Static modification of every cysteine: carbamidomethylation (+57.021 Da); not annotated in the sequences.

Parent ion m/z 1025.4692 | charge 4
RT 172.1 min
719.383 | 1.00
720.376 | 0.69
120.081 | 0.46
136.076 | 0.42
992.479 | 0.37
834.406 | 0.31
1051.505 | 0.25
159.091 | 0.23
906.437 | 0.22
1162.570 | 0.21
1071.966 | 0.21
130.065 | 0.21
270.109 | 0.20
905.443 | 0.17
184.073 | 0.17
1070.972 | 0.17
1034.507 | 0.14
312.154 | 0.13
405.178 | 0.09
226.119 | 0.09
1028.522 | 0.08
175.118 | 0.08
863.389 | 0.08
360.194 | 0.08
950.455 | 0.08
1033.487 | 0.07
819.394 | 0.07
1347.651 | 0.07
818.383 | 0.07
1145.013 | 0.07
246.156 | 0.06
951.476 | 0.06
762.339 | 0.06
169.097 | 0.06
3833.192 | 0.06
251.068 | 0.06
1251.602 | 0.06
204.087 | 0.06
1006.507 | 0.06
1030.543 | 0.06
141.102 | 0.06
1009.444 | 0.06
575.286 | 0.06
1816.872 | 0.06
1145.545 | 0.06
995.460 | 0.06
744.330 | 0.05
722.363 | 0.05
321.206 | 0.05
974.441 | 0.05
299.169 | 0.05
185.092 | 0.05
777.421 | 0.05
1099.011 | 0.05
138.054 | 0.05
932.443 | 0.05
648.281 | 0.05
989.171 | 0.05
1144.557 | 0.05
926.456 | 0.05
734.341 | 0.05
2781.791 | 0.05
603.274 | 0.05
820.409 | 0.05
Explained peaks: 175.118 (y1 +R), 246.156 (y2 +A), 719.383 (y6), 360.194 (y6++), 834.406 (y7 +D), 905.443 (y8 +A), 992.479 (y9 +S), 1162.570 (y11 +GL), 1070.972 (y20++), 950.455 (b9), 1051.505 (b10 +T), 1144.557 (y11-H2O), 1145.545 (y11-NH3), 762.339 (b7-H2O), 932.443 (b9-H2O), 1033.487 (b10-H2O), 185.092 (int. PS), 226.119 (int. PQ), 270.109 (int. PGD), 405.178 (int. GPYS), 120.081 (imm(F)), 136.076 (imm(Y)), 159.091 (imm(W))
Possible identities:
1. FLGPYSDGLTPSYLNGEFPGDYGWDTSGLSADPQTFAR (90%)
Mods: none
Elemental formula: C187H260N44O61
Mass error: -2.9 ppm
Intensity explained: 55%
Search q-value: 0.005
Protein: Chlorophyll a-b binding protein, chloroplastic (D9Q98_006051, A0A9D4Z0X1)
Species: Chlorella vulgaris
Order not shown by the fragments: F1-L9, P11-F18, P19-S27, G28-L29, P33-F36

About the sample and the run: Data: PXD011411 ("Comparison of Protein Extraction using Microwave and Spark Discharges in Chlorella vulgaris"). Source organism: Chlorella vulgaris. Conditions of this sample: material: whole cells; treatment: spark discharge; extract: pellet; time: directly processed. The protein sample was treated with trypsin for digestion. Fragment spectra were generated by HCD and measured on Q Exactive.